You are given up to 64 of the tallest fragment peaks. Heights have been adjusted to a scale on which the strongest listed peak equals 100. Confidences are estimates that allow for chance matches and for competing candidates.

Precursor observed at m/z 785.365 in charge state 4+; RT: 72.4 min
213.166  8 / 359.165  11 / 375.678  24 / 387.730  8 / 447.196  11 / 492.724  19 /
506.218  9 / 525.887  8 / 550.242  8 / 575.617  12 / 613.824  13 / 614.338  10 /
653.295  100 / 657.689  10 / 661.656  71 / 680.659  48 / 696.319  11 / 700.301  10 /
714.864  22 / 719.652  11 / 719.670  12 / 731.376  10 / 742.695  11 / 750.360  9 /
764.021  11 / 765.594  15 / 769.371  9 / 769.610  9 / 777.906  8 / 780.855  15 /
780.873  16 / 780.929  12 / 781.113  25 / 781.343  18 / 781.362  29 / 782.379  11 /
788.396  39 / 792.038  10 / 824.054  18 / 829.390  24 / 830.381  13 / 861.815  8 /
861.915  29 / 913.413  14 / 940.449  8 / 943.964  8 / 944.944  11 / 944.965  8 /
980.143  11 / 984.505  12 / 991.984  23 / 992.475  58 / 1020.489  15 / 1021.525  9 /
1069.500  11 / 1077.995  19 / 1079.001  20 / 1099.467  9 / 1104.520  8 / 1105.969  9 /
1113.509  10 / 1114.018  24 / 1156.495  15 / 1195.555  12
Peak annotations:
- y11^2+, 613.824
- y12^2+ +W(ox), 714.864
- y13^2+ +F, 788.396
- y14^2+ +M(ox), 861.915
- y16^2+ +PY, 991.984
- y16^3+, 661.656
- y17^2+ +G, 1020.489
- y17^3+, 680.659
- y18^2+ +D, 1077.995
- y19^2+ +A, 1113.509
- y19^3+, 742.695
- y21^3+ +PY, 829.390
- b4, 506.218
- b5 +F, 653.295
- b6 +P, 750.360
- b6^2+, 375.678
- b7 +Y, 913.413
- b8^2+ +A, 492.724
- b9 +D, 1099.467
- b9^2+, 550.242
- b10 +G, 1156.495
- y18-NH3^2+, 1069.500
- y19-H2O^2+, 1104.520
- b12-NH3^2+, 700.301
- p-H2O^4+, 780.855
- p-NH3^4+, 781.113
- p-NH3^4+ isotope, 781.362
- y19^2+ isotope, 1114.018
Call: KDDFFPYADGPYM(ox)FW(ox)TGYFSSRPALK
ID confidence: very low
Neutral mass: 3137.431 Da

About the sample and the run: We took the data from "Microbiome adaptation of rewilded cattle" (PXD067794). The sample was sourced from Bos taurus. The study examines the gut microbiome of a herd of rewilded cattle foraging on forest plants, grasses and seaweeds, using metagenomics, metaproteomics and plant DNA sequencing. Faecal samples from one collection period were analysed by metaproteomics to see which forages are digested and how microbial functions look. Experimental condition: material: feces; setting: rewilded free-ranging herd, forest and coastal foraging; extract: microbial cell protein, in-gel tryptic digest. Peptides were produced with trypsin as the protease. Data acquired on timsTOF Pro.